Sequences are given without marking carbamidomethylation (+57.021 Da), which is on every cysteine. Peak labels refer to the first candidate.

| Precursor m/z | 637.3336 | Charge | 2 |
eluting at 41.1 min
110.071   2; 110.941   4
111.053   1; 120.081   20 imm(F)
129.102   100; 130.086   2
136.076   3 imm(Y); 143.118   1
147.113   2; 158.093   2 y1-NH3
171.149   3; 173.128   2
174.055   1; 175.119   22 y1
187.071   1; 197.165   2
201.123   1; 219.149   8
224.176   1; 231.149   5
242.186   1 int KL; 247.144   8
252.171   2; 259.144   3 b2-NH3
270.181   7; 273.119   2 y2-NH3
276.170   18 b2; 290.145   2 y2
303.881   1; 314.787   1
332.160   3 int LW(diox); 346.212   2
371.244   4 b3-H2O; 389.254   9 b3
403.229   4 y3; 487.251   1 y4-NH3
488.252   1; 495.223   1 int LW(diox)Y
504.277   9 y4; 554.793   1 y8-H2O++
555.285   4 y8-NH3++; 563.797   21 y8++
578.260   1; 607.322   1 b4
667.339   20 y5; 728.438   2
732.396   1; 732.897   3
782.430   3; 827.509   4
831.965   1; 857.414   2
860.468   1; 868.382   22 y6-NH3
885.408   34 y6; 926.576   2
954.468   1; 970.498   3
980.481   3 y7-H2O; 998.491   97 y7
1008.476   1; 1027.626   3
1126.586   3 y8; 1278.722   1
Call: FKLW(diox)YTLDR
ID confidence: strong
Mods: dioxidation on W4
Molecular formula: C61H88N14O16
Error: +1.9 ppm
Explained intensity: 62%
Cleavages seen: 8 of 8
Taxon: Homo sapiens
Neutral mass: 1272.653 Da
Order not fixed by the main ion series: none

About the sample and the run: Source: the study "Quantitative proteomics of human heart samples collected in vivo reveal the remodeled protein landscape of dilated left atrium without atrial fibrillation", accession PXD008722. organism=Homo sapiens. enzyme=trypsin. Fragmentation by HCD; spectra measured on Q Exactive.